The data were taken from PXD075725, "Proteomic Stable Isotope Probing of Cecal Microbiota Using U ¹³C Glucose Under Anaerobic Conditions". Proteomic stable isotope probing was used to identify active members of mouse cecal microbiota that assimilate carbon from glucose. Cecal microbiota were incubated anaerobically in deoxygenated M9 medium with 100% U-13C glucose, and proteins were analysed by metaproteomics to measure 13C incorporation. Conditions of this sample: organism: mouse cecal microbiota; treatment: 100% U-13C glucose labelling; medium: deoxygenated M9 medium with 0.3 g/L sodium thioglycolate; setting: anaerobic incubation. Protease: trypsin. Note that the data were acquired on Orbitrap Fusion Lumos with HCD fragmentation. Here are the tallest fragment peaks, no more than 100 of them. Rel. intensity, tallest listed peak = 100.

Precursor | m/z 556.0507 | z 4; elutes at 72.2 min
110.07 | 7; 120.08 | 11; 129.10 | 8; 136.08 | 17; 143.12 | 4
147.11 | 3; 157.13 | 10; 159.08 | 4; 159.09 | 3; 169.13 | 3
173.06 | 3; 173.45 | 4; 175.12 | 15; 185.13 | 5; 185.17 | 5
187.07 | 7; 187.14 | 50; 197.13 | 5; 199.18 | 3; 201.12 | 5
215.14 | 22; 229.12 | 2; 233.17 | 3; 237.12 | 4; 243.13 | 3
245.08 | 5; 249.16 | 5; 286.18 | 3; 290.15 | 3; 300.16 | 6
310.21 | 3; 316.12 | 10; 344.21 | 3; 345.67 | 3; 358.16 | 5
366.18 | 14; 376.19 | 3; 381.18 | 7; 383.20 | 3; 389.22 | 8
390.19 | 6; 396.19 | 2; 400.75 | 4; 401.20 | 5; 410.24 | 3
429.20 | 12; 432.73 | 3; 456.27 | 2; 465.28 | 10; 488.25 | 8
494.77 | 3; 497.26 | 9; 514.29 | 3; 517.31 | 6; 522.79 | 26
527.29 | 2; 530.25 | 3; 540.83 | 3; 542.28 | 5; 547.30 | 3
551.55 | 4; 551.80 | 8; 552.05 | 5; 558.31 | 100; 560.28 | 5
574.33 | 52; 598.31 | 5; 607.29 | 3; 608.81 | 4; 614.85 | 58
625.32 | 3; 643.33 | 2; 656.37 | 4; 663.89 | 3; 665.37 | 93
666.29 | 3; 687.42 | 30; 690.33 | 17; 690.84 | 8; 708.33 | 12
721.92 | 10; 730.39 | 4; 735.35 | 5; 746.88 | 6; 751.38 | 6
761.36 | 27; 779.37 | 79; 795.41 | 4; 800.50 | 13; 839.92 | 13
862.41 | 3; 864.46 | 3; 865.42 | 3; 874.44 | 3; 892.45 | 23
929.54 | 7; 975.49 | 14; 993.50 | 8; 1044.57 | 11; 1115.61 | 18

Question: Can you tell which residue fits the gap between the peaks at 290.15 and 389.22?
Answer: Subtraction gives 99.07, which matches the residue mass of valine (V) (99.07).

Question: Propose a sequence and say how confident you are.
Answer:
1. LDHPSGTAITLADELIGKVDR, probability 99%

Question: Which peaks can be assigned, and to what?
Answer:
* 558.31 = y10++
* 665.37 = y12++
* 779.37 = b8+
* 614.85 = y11++
* 574.33 = y5+
* 187.14 = int. IT-CO
* 687.42 = y6+
* 761.36 = b8-H2O+
* 522.79 = y9++
* 892.45 = b9+
* 215.14 = int. IT
* 1115.61 = y10+
* 175.12 = y1+
* 975.49 = b10-H2O+
* 366.18 = b3+
* 800.50 = y7+
* 708.33 = b7+
* 429.20 = int. LADE
* 1044.57 = y9+
* 465.28 = y8++
* 721.92 = y13++
* 157.13 = int. AI-CO
* 316.12 = int. ADE
* 497.26 = b10++
* 993.50 = b10+
* 389.22 = y3+
* 551.80 = precursor-NH3++++
* 488.25 = b10-H2O++
* 110.07 = immonium H
* 381.18 = b8-H2O++
* 187.07 = int. AD
* 929.54 = y8+
* 300.16 = int. LAD
* 751.38 = a8+
* 390.19 = b8++
* 517.31 = y4+
* 401.20 = int. TLAD
* 201.12 = a2+
* 197.13 = int. IT-H2O
* 245.08 = int. DE
* 185.13 = int. AI
* 358.16 = int. DEL
* 552.05 = precursor-NH3++++ isotope
* 400.75 = y7++
* 159.08 = int. GT
* 656.37 = y12-H2O++
* 551.55 = precursor-H2O++++
* 286.18 = int. TAI
* 607.29 = b6+
* 243.13 = int. EL
* 344.21 = y6++
* 290.15 = y2+
* 864.46 = a9+
* 874.44 = b9-H2O+
* 410.24 = y11+++
* 345.67 = b7-H2O++
* 527.29 = int. PSGTAI
* 456.27 = y8-H2O++
* 229.12 = b2+

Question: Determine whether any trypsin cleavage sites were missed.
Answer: n = 1; after K18.

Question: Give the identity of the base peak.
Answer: The signal at m/z 558.31 corresponds to y10++, namely the last 10 residues (ADELIGKVDR), charge 2+.

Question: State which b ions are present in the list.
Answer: b2, b3, b6, b7, b8, b9 and b10.

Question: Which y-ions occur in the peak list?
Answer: y1, y2, y3, y4, y5, y6, y7, y8, y9, y10, y11, y12 and y13.